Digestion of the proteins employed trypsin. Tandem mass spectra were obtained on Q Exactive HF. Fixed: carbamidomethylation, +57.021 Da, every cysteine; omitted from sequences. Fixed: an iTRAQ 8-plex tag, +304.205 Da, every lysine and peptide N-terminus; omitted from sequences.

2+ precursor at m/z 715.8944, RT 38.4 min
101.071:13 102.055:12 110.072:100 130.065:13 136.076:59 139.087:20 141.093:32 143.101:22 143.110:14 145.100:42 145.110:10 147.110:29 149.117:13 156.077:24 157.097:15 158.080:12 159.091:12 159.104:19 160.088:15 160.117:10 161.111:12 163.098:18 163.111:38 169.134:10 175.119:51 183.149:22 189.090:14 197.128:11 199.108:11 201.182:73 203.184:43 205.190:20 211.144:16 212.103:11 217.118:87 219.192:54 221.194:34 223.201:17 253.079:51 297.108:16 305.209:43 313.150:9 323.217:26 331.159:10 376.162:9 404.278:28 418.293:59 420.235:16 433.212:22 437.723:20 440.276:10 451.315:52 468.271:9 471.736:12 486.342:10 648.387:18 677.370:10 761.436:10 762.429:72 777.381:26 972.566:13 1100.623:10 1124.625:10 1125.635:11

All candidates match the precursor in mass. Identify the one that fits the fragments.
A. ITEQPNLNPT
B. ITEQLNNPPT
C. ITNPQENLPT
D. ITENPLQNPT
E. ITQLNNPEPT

ITENPLQNPT, choice D. Matches among the b and y ions: 5 for A, 3 for B, 2 for C, 7 for D and 2 for E.

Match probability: 0.99
Peak assignments: 217.118 -> y2, 331.159 -> y3, 418.293 -> b1, 648.387 -> b3, 762.429 -> b4, 972.566 -> b6, 1100.623 -> b7, 102.055 -> y1-18, 199.108 -> y2-18, 313.150 -> y3-18, 101.071 -> imm Q